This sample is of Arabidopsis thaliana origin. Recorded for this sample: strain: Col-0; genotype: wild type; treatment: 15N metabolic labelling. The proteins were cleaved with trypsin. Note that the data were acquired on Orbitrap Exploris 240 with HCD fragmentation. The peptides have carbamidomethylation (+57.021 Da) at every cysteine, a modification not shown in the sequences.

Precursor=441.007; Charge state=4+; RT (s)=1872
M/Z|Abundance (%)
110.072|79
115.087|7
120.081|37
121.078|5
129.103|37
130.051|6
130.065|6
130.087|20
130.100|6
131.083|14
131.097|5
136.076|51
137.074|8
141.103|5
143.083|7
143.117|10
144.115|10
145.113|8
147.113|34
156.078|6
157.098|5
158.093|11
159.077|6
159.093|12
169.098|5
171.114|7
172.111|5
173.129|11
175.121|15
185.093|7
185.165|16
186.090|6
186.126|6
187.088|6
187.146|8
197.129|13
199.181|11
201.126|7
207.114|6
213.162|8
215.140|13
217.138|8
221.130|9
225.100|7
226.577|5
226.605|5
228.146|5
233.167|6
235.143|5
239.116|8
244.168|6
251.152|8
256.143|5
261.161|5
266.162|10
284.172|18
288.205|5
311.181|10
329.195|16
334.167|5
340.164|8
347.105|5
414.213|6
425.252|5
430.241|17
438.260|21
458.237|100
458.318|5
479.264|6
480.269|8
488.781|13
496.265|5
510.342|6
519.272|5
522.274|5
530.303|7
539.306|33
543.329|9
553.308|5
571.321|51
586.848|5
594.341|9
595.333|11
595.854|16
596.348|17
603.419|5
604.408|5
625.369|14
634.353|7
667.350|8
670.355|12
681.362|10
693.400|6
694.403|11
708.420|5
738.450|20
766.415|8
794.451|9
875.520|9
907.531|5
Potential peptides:
- RATEIITTHIDILHK, 0.99
Modified residues: none | Chemical formula: C78H133N23O23 | Calculated mass: 1759.9945 Da | Explained intensity: 53% | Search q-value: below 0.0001
Marked peaks:
110.072	immonium H
129.103	y1-18
130.087	y1-17
147.113	y1
187.146	int IT-28
197.129	int IT-18
215.140	int IT
228.146	b2
239.116	int TH
251.152	int HI
266.162	y2-18
284.172	y2
311.181	b3-18
329.195	b3
340.164	int TTH
430.241	a4
438.260	y7^2+
458.237	b4
479.264	int HIDI
480.269	y8-17^2+
488.781	y8^2+
510.342	y4
530.303	y9-18^2+
539.306	y9^2+
543.329	a5
553.308	b5-18
571.321	b5
586.848	y10-18^2+
595.854	y10^2+
625.369	y5
738.450	y6
794.451	y14-17^2+
875.520	y7